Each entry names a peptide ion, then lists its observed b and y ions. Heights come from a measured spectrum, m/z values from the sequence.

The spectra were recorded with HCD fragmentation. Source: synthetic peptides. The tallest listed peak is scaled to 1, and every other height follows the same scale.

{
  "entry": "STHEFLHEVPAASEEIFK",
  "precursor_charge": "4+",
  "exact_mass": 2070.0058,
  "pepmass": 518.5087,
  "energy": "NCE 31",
  "msms": {"147.113": [0.36, "y1"],"147.594": [0.01, "y2^2+"],"189.087": [0.19, "b2"],"204.136": [0.03, "y3^2+"],"294.181": [0.52, "y2"],"326.146": [0.10, "b3"],"358.174": [0.01, "b6^2+"],"376.695": [0.09, "y6^2+"],"393.193": [0.01, "b10^3+"],"407.265": [0.20, "y3"],"412.213": [0.04, "y7^2+"],"426.704": [0.12, "b7^2+"],"455.188": [0.05, "b4"],"491.225": [0.83, "b8^2+"],"496.258": [0.01, "y9^2+"],"536.308": [0.37, "y4"],"540.759": [1.00, "b9^2+"],"589.285": [0.38, "b10^2+"],"593.285": [0.01, "b16^3+"],"602.257": [0.01, "b5"],"610.314": [0.01, "y11^2+"],"624.804": [0.29, "b11^2+"],"642.307": [0.03, "b17^3+"],"660.323": [0.09, "b12^2+"],"665.350": [0.19, "y5"],"703.839": [0.04, "b13^2+"],"715.341": [0.11, "b6"],"735.385": [0.03, "y13^2+"],"752.383": [0.48, "y6"],"768.360": [0.01, "b14^2+"],"823.420": [0.13, "y7"],"832.881": [0.03, "b15^2+"],"852.400": [0.04, "b7"],"889.423": [0.01, "b16^2+"],"894.457": [0.03, "y8"],"981.442": [0.11, "b8"],"1080.511": [0.23, "b9"]}
}

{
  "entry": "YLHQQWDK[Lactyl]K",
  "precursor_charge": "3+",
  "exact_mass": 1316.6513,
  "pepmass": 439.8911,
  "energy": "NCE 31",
  "msms": {"147.113": [0.40, "y1"],"231.632": [0.06, "y3^2+"],"271.640": [0.02, "b4^2+"],"277.155": [0.16, "b2"],"324.671": [0.07, "y4^2+"],"335.669": [0.02, "b5^2+"],"347.229": [1.00, "y2"],"414.214": [0.28, "b3"],"462.256": [0.46, "y3"],"521.259": [0.48, "y7^2+"],"542.272": [0.09, "b4"],"577.801": [0.18, "y8^2+"],"586.280": [0.01, "b8^2+"],"648.335": [0.46, "y4"],"670.331": [0.13, "b5"],"776.394": [0.07, "y5"],"904.452": [0.14, "y6"],"971.437": [0.05, "b7"]}
}

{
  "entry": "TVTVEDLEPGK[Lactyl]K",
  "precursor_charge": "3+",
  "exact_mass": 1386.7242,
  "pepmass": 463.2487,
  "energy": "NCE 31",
  "msms": {"147.113": [0.69, "y1"],"201.123": [0.36, "b2"],"251.155": [0.03, "y4^2+"],"302.171": [0.11, "b3"],"347.229": [0.50, "y2"],"401.239": [0.02, "b4"],"501.303": [0.49, "y4"],"530.282": [0.17, "b5"],"594.311": [0.03, "y10^2+"],"630.346": [1.00, "y5"],"645.309": [0.01, "b6"],"743.430": [0.56, "y6"],"758.393": [0.06, "b7"],"858.457": [0.13, "y7"]}
}

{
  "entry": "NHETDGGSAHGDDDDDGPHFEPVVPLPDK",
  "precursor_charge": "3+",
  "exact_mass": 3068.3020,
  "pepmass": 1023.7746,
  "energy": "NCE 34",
  "msms": {"147.113": [0.26, "y1"],"252.109": [0.35, "b2"],"262.140": [0.12, "y2"],"359.193": [1.00, "y3"],"381.152": [0.17, "b3"],"569.329": [0.39, "y5"],"864.519": [0.09, "y8"],"965.347": [0.10, "b19^2+"]}
}